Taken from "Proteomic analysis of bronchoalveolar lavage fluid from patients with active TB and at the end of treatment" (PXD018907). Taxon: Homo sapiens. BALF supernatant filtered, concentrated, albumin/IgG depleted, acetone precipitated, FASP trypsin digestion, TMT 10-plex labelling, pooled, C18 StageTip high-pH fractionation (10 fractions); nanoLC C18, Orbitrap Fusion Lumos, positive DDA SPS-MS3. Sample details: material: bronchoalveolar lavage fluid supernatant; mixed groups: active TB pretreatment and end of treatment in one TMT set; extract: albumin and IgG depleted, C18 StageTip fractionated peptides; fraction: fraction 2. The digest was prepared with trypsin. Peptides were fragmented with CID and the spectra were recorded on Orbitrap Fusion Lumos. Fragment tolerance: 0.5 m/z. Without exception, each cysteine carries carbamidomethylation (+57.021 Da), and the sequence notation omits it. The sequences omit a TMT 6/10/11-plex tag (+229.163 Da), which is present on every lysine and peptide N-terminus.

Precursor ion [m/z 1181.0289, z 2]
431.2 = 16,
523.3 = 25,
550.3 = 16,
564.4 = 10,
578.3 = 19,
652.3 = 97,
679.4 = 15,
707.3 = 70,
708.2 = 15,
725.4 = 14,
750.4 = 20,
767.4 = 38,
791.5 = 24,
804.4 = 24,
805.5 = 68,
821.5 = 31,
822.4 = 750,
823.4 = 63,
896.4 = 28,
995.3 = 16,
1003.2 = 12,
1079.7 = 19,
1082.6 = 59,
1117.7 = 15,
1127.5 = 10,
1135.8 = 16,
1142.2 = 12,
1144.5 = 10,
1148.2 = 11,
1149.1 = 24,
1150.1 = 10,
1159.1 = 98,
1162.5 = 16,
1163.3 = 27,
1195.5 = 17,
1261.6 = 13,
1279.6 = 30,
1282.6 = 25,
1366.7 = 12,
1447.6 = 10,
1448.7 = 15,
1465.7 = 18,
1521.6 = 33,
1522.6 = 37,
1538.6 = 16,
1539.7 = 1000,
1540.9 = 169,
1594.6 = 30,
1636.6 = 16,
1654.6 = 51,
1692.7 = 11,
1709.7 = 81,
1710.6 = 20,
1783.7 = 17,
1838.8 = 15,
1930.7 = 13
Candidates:
  NSFEDPCSLSVEN[+0.9840]ENYAR	almost certain
Chemical formula: C96[13C]4H150N25[15N]O38S
Theoretical neutral mass: 2360.0430 Da
Protein: Mucin-5B (MUC5B, Q9HC84)
Location: 602-619
Organism: Homo sapiens
Precursor neutral mass: 2360.043 Da
What each peak is: 1539.7 is y13, 822.4 is b5, 652.3 is y5, 1709.7 is b13, 707.3 is b4, 805.5 is b5-NH3, 823.4 is b5 13C, 1082.6 is y9, 1654.6 is y14, 767.4 is y6, 1522.6 is y13-NH3, 1521.6 is y13-H2O, 1594.6 is b12, 1279.6 is b9, 896.4 is y7, 1282.6 is y11, 523.3 is y4, 804.4 is b5-H2O, 750.4 is y6-NH3, 1710.6 is b13 13C, 1465.7 is b11, 1838.8 is b14, 708.2 is b4 13C, 1447.6 is b11-H2O